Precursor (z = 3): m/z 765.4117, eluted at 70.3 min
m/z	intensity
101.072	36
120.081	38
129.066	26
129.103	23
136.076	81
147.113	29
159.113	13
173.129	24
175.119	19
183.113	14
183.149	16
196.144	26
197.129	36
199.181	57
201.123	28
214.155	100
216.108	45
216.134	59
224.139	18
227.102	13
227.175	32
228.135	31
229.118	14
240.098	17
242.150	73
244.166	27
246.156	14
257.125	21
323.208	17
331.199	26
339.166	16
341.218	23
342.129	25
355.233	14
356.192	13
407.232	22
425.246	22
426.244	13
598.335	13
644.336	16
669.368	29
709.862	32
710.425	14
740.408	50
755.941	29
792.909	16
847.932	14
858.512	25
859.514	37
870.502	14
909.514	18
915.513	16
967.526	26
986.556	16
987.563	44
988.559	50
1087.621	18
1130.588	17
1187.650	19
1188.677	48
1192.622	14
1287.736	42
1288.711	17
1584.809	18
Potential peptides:
1) IIQQVQPDEIYNLAAQSHVK 90%
Mods: none; Formula: C102H164N28O32; Monoisotopic mass: 2293.2066 Da; Error: +2.9 ppm; Backbone bonds with an ion: 9 of 19; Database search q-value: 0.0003; Precursor neutral mass: 2293.213 Da; Residues the ladder does not order: Q4-Q6, P7-I10, N12-L13, Q16-V19
Fragment ions:
- 101.07: Q immonium
- 129.10: y(1)-H2O
- 136.08: Y immonium
- 147.11: y(1)
- 199.18: a(2)
- 227.18: b(2)
- 342.13: PDE internal
- 355.23: b(3)
- 356.19: QQV internal
- 598.34: y(5)
- 669.37: y(6)
- 710.43: b(6)
- 740.41: y(7)
- 792.91: y(14)++
- 847.93: y(15)-H2O++
- 967.53: y(9)
- 1130.59: y(10)
- 1584.81: y(14)

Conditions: The protease used was trypsin. Spectra were acquired by HCD fragmentation.